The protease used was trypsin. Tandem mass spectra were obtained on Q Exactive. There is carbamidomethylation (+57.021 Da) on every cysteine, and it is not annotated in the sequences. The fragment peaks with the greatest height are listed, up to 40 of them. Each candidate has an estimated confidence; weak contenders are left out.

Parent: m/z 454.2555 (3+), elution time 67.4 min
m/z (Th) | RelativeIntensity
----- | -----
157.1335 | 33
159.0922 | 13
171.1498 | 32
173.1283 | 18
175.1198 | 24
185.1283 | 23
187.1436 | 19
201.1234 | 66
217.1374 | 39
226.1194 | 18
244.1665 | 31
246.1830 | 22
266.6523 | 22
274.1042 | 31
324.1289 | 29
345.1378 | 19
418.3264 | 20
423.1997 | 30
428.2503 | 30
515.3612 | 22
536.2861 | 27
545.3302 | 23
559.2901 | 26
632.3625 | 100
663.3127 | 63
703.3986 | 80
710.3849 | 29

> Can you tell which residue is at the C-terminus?
Lysine, i.e. K.

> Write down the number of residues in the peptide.
13 residues long.

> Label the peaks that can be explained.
{"157.1335": "a2+", "185.1283": "b2+", "246.1830": "y2+", "274.1042": "int(SGE)", "345.1378": "int(ASGE)", "428.2503": "b4+", "545.3302": "y5+", "559.2901": "b5+", "632.3625": "y6+", "703.3986": "y7+"}

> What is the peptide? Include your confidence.
ALKDMVASGELVK
Probability: 0.99

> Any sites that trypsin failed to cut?
The enzyme failed to cut after K3, giving a count of 1.